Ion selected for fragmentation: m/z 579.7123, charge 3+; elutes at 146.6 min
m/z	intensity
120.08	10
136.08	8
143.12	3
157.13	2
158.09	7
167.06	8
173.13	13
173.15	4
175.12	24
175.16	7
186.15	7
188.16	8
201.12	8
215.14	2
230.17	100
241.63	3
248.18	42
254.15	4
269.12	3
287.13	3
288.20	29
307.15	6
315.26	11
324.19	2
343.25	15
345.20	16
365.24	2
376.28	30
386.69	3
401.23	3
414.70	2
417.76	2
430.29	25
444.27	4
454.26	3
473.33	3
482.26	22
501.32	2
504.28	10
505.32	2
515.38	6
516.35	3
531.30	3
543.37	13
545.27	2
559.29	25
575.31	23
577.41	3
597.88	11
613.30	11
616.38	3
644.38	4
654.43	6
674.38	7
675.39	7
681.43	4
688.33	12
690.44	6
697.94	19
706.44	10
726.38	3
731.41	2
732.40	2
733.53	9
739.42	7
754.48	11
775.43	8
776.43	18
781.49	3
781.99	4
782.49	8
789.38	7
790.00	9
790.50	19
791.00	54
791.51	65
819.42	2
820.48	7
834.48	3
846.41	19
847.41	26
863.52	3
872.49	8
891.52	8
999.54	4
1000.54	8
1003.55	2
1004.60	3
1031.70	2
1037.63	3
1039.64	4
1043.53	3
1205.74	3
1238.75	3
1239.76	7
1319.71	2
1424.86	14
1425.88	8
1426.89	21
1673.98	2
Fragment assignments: {"136.08": "imm Y", "230.17": "intact tag", "315.26": "a1", "343.25": "b1", "376.28": "y1", "430.29": "b2", "515.38": "a3", "516.35": "y5++", "543.37": "b3", "597.88": "y6++", "654.43": "y7++", "681.43": "b8++", "697.94": "y8++", "706.44": "b4", "733.53": "y2", "820.48": "b5", "863.52": "a6", "891.52": "b6", "1004.60": "b7", "1031.70": "y5"}
First choice: (+229.16)-LSIYNALK(+229.16)K(+229.16) (firm, 99%)
PTMs: a TMT 6/10/11-plex tag on the N-terminus, a TMT 6/10/11-plex tag on K8 and a TMT 6/10/11-plex tag on K9
Chemical formula: C73[13C]12H144N15[15N]3O19
Share of listed intensity explained: 29%
Backbone bonds with an ion: 8 of 8
Taxon: Homo sapiens
Observed mass: 1736.115 Da
Order not fixed by the main ion series: none

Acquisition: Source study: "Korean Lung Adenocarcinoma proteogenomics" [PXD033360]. The sample material stems from Homo sapiens. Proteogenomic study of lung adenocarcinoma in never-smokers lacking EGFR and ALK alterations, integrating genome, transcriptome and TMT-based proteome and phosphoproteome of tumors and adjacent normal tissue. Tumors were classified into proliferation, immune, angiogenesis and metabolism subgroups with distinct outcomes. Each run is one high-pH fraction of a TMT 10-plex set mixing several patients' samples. Conditions of this sample: material: lung tissue; clinical group: never-smoker lung adenocarcinoma without EGFR or ALK alteration; extract: tryptic peptides, high-pH reversed-phase fraction, global proteome; fraction: 11. The proteins had been digested by trypsin. The peptide ions were fragmented by HCD; the mass spectrometer was Q Exactive.